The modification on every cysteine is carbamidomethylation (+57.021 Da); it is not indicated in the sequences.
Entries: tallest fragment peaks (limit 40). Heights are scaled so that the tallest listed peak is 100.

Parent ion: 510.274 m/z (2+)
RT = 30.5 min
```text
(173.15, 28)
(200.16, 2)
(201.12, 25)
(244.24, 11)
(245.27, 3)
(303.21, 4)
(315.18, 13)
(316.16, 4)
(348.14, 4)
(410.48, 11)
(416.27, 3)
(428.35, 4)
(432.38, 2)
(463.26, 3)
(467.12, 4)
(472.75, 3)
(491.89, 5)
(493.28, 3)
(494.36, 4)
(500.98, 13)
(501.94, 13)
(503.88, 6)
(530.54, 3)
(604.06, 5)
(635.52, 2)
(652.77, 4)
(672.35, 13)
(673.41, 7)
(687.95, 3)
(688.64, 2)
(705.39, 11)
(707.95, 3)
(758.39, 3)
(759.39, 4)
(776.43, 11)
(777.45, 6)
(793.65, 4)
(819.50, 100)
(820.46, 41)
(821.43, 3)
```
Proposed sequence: SLFDEIAPK
Certainty: 0.99
Modifications: none; Calculated mass: 1018.5335 Da; Bond coverage: 6 of 8; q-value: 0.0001; Precursor neutral mass: 1018.533 Da; Residues the ladder does not order: S1-L2, P8-K9
Annotated peaks: a2 (173.15), b2 (201.12), y2 (244.24), y3 (315.18), b3 (348.14), y7^2 (410.48), y4 (428.35), b4 (463.26), y6 (672.35), y6 13C (673.41), b6 (705.39), b7-H2O (758.39), b7 (776.43), b7 13C (777.45), y7 (819.50), y7 13C (820.46)

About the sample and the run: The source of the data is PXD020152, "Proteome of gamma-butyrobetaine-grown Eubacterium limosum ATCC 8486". In terms of species, the sample is from Eubacterium limosum. The sample: strain: ATCC 8486; genome: CP019962.1; material: cells; treatment: gamma-butyrobetaine as growth substrate; dose: 50 mM; medium: defined anaerobic low salt medium. Enzyme used for proteolysis: trypsin. Spectra were acquired on Orbitrap Fusion. Fragment masses are of low resolution, good to about 0.5 m/z.